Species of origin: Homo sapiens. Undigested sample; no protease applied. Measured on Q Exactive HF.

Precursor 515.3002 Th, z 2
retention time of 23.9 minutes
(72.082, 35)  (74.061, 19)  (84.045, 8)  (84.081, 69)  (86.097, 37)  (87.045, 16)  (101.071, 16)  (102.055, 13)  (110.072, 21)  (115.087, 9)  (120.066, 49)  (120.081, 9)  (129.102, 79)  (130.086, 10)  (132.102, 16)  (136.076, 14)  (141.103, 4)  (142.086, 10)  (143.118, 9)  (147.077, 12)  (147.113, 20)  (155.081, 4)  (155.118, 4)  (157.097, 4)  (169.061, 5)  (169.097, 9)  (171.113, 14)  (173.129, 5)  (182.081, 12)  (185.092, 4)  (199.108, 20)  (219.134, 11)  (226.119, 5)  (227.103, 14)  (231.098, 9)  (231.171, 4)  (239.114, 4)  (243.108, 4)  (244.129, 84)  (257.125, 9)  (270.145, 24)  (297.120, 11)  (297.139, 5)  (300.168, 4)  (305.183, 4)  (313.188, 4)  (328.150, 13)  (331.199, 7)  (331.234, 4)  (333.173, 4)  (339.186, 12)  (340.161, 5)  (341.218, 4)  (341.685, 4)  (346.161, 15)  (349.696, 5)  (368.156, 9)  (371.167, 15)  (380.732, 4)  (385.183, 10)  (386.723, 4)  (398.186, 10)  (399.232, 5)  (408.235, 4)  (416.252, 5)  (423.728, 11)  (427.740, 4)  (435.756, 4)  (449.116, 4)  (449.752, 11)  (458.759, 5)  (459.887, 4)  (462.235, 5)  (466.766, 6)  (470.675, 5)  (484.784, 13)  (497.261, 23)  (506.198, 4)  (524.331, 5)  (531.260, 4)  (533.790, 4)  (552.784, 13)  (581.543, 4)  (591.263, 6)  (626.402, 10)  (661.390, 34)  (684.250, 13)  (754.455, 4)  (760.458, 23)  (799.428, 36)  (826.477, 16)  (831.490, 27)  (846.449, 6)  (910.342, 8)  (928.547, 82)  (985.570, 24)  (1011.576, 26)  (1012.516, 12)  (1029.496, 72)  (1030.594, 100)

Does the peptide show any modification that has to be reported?
None to report.

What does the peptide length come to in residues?
Its length is 9 residues.

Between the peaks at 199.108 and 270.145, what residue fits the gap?
The two peaks differ by 71.037; this matches alanine (A), residue mass 71.037.

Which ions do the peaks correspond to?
[(132.102, "y_1"), (231.171, "y_2"), (524.331, "y_4"), (661.390, "y_5"), (331.199, "y_5^2"), (760.458, "y_6"), (380.732, "y_6^2"), (831.490, "y_7"), (416.252, "y_7^2"), (928.547, "y_8"), (199.108, "b_2"), (270.145, "b_3"), (799.428, "b_7"), (449.752, "b_8^2"), (74.061, "a_1"), (171.113, "a_2"), (72.082, "Imm-V"), (86.097, "Imm-L/I"), (110.072, "Imm-H")]

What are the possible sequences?
TPAVHRHVL [confident, 99%]

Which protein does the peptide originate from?
Glutathione synthetase (GSS, P48637), residues 159 to 167.